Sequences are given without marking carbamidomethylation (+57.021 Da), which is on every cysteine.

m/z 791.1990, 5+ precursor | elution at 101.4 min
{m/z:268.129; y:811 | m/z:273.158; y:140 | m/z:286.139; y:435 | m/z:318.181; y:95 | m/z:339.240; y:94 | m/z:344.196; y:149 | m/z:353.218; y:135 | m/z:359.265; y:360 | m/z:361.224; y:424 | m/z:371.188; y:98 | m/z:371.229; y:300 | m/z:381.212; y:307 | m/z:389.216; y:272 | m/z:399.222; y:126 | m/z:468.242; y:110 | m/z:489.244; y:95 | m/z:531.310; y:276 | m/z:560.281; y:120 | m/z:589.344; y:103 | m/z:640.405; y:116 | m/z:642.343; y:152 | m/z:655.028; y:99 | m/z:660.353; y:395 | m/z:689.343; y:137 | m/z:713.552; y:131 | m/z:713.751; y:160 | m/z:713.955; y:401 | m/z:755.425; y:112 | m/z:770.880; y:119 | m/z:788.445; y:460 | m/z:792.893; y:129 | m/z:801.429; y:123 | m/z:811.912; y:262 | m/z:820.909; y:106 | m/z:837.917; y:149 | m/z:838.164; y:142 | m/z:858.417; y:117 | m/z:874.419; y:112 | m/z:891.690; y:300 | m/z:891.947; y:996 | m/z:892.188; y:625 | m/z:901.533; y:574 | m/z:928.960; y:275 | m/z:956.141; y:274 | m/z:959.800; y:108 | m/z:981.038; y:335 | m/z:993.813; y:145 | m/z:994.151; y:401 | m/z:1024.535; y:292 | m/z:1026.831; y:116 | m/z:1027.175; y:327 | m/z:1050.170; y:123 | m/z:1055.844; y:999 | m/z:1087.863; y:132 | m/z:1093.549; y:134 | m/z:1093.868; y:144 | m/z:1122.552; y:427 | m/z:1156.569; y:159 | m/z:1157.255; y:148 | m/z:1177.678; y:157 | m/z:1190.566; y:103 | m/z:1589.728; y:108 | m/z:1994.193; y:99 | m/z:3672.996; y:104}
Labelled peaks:
y3	359.265
y5	531.310
y6	660.353
y7	788.445
y8	901.533
y10	1177.678
y10++	589.344
y14++	811.912
y17++	981.038
y18++	1024.535
y25+++	993.813
y26+++	1026.831
y27+++	1055.844
y28+++	1093.549
y29+++	1122.552
b4	389.216
y6-H2O	642.343
b21-H2O++	1156.569
a4	361.224
int PTS-H2O	268.129
int PTS	286.139
int PLK	339.240
int LKE-H2O	353.218
int LKE	371.229
int PTSI	399.222
y25+++ isotope	994.151
Top candidate: GIAFPTSISVNNCVCHFSPLKSDQDYILKEGDLVK [fairly confident, 90%]
Mods: only the fixed ones | Elemental formula: C175H275N45O55S2 | Error: +1.0 ppm | Neutral mass: 3950.959 Da | Order not shown by the fragments: G1-F4, P5-T6, N11-F17, P19-K21, S22-D25, Y26-I27, G31-D32, L33-K35

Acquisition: The analysed material came from Homo sapiens. Sample conditions: material: cultured cells; fraction: HILIC fraction 12. Proteolysis: trypsin. The experiment used HCD for fragmentation.